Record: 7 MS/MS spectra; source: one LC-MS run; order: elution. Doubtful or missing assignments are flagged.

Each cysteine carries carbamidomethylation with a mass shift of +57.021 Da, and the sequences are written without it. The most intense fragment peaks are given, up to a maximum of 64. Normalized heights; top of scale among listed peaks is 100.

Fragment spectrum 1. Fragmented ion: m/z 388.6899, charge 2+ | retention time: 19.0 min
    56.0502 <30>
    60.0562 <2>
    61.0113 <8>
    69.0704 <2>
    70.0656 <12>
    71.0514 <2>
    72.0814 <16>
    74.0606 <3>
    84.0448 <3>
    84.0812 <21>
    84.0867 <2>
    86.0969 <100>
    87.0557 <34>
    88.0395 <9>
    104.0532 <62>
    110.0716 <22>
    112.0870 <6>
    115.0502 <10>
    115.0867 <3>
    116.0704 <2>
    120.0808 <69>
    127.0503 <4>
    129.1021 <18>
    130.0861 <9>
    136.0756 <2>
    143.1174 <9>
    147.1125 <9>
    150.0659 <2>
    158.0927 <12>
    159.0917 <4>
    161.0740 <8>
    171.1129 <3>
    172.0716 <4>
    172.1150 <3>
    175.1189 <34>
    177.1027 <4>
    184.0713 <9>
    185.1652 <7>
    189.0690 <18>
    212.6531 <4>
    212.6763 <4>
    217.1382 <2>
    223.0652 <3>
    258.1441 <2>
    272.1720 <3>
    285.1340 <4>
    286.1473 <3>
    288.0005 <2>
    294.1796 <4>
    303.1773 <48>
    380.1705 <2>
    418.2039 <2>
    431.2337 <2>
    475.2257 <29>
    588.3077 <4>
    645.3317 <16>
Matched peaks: [(86.0969, "imm L/I"), (88.0395, "imm D"), (104.0532, "imm M"), (112.0870, "imm R-NH3"), (143.1174, "internal GI-CO"), (158.0927, "y1-NH3"), (161.0740, "a2"), (171.1129, "internal GI"), (175.1189, "y1"), (189.0690, "b2"), (286.1473, "y3-NH3"), (303.1773, "y3"), (418.2039, "y4"), (475.2257, "y5"), (588.3077, "y6"), (645.3317, "y7")]
Proposed peptide: MGIGDGAR, very likely
Calculated mass: 775.3647 Da
Cleavages seen: 6 of 7

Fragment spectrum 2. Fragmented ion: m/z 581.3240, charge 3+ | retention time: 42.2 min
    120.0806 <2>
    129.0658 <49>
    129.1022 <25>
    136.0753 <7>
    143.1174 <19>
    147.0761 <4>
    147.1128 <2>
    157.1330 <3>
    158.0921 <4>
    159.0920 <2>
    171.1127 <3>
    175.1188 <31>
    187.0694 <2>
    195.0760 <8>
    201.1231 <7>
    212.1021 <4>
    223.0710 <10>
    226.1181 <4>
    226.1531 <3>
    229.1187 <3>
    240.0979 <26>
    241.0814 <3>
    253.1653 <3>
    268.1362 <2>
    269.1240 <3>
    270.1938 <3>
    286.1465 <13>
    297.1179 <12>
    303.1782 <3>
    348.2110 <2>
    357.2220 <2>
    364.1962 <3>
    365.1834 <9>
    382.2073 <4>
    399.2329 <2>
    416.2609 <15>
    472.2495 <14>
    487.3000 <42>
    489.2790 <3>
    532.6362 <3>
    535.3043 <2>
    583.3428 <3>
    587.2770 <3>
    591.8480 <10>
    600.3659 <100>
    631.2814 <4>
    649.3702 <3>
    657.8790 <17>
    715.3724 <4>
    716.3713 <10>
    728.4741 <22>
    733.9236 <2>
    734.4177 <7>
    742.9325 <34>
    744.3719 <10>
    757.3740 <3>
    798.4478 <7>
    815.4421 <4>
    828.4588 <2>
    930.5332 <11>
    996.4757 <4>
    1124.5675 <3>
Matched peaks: [(143.1174, "internal GI-CO"), (158.0921, "y1-NH3"), (171.1127, "internal GI"), (175.1188, "y1"), (201.1231, "internal ID-CO"), (229.1187, "internal ID"), (240.0979, "b2-H2O"), (241.0814, "b2-NH3"), (270.1938, "internal LR"), (297.1179, "b3-H2O"), (303.1782, "y2"), (357.2220, "internal LRS"), (399.2329, "y3-NH3"), (416.2609, "y3"), (472.2495, "internal DLRS"), (487.3000, "y4"), (535.3043, "y9-NH3++"), (591.8480, "y10-NH3++"), (600.3659, "y10++"), (649.3702, "y11-NH3++"), (657.8790, "y11++"), (728.4741, "y6"), (733.9236, "y13-H2O++"), (734.4177, "y13-NH3++"), (742.9325, "y13++"), (798.4478, "y14-NH3++"), (930.5332, "y8"), (996.4757, "b9-H2O"), (1124.5675, "b10-H2O")]
Proposed peptide: EQGIDLRSDKLALQR, near certain
Calculated mass: 1740.9482 Da
Cleavages seen: 9 of 14

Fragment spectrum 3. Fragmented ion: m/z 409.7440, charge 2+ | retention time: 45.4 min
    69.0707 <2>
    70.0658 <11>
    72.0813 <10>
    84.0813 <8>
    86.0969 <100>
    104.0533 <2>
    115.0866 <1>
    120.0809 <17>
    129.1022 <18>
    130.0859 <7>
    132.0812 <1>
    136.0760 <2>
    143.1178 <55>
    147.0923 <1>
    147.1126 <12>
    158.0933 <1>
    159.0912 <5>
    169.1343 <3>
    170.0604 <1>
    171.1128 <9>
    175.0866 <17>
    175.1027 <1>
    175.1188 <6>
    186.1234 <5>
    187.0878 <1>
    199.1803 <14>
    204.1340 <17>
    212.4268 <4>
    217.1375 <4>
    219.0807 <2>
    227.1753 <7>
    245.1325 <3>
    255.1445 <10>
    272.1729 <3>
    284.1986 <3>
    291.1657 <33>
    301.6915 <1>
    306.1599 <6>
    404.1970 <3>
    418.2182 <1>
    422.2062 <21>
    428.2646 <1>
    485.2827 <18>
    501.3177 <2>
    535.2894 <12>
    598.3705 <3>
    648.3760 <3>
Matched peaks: no assignments
Proposed peptide: no peptide assigned

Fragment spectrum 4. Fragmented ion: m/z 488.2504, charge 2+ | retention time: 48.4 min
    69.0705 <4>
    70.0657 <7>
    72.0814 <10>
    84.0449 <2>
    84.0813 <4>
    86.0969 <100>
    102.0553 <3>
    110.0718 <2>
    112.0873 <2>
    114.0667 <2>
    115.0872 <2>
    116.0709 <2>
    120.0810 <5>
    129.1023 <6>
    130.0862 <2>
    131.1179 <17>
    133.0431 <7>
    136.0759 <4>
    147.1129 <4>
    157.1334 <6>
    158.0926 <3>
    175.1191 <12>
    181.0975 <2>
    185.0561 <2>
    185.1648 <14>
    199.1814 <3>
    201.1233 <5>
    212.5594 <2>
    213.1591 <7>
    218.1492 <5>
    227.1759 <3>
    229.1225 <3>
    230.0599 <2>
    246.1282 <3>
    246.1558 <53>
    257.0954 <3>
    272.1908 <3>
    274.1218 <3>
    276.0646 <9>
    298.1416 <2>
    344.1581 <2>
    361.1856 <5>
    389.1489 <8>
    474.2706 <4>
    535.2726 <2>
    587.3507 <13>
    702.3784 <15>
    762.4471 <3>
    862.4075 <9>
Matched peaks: [(86.0969, "imm L/I"), (112.0873, "imm R-NH3"), (133.0431, "a1"), (158.0926, "y1-NH3"), (175.1191, "y1"), (229.1225, "y4-NH3++"), (246.1282, "a2"), (274.1218, "b2"), (389.1489, "b3"), (474.2706, "y4"), (587.3507, "y5"), (702.3784, "y6")]
Proposed peptide: CLDIADLR, toss-up

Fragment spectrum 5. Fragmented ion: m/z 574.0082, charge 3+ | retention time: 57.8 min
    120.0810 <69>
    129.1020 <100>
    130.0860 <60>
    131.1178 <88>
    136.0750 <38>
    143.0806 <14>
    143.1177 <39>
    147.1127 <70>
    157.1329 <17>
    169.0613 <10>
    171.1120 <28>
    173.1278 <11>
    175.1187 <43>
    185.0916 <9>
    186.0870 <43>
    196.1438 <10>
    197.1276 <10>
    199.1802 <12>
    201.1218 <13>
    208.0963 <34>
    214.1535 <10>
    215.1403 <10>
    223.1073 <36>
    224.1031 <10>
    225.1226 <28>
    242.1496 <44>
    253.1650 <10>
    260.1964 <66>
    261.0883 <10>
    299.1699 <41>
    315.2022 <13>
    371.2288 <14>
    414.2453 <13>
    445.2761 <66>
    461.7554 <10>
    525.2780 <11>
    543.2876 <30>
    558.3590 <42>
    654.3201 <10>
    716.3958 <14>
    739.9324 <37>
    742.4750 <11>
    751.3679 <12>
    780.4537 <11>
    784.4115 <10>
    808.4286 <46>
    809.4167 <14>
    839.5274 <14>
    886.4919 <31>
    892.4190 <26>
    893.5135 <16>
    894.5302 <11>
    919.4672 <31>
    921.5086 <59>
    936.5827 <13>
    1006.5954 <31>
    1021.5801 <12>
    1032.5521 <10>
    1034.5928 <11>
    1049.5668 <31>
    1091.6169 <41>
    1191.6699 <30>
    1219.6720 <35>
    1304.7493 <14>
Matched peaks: no assignments
Proposed peptide: none found

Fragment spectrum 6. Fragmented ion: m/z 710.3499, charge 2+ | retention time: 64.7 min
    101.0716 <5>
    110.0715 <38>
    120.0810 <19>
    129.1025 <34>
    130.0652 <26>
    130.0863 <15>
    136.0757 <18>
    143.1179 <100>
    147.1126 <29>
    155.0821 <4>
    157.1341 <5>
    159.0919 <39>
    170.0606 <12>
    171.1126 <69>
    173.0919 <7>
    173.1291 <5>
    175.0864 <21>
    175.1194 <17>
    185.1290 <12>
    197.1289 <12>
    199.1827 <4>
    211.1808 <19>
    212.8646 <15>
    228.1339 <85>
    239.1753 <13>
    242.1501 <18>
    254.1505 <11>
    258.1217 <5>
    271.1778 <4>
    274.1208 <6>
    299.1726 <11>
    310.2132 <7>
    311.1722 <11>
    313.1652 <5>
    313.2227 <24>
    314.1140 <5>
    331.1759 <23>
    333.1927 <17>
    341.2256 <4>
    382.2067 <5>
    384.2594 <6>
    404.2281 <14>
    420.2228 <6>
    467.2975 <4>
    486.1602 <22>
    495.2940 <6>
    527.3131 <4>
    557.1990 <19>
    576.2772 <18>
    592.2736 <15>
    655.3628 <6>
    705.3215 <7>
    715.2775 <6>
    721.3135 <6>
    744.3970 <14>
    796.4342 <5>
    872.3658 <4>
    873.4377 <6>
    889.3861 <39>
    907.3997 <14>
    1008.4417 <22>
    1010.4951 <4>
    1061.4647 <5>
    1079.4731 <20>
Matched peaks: no assignments
Proposed peptide: unidentified

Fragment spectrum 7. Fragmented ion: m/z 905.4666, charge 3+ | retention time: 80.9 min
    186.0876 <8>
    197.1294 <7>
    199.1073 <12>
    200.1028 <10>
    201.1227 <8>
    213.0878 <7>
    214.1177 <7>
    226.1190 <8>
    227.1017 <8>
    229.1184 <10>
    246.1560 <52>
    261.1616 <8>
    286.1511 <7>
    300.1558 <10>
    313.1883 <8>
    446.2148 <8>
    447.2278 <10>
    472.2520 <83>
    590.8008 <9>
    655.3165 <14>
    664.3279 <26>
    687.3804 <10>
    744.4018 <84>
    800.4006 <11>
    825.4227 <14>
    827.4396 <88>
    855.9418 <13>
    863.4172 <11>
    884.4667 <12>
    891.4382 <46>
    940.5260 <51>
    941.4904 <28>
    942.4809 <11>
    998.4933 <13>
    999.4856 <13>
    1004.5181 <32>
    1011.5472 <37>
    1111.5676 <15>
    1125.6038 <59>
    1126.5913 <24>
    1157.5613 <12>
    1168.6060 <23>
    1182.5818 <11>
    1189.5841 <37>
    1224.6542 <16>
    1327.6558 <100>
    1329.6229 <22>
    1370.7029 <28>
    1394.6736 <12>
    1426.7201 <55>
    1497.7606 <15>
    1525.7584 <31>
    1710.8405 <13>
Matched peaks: [(199.1073, "internal PE-CO"), (201.1227, "internal LS"), (214.1177, "internal VN"), (227.1017, "internal PE"), (229.1184, "internal EV"), (246.1560, "y2"), (286.1511, "internal ER"), (300.1558, "internal IGE"), (313.1883, "internal VVN"), (472.2520, "y4"), (590.8008, "b12-H2O++"), (655.3165, "b13-H2O++"), (664.3279, "b13++"), (687.3804, "y6"), (744.4018, "y7"), (998.4933, "b10"), (1111.5676, "b11"), (1327.6558, "b13"), (1370.7029, "y13-NH3"), (1426.7201, "b14")]
Proposed peptide: VAIGEGEREGLSEVVNSLMGSKPEAR, very likely
Calculated mass: 2713.3705 Da
Cleavages seen: 8 of 25

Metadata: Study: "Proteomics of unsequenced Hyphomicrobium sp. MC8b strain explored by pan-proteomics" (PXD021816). Biological source: Hyphomicrobium sp. MC8b. Differential label-free shotgun proteomics of the unsequenced dichloromethane-degrading bacterium Hyphomicrobium sp. MC8b grown with dichloromethane or methanol as sole carbon source (five biological replicates each in the study), searched against a pan-proteome database of 13 Hyphomicrobium genomes. The aim was to identify proteins needed for dichloromethane degradation, notably the DcmA dehalogenase. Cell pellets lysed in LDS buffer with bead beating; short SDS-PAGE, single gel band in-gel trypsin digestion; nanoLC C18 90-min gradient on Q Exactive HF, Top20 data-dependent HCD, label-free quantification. Experimental condition: strain: MC8b; material: cells; medium: mineral minimal medium; time: exponential phase; genome: PRJEB40967. Digestion of the proteins employed trypsin. Run on Q Exactive HF.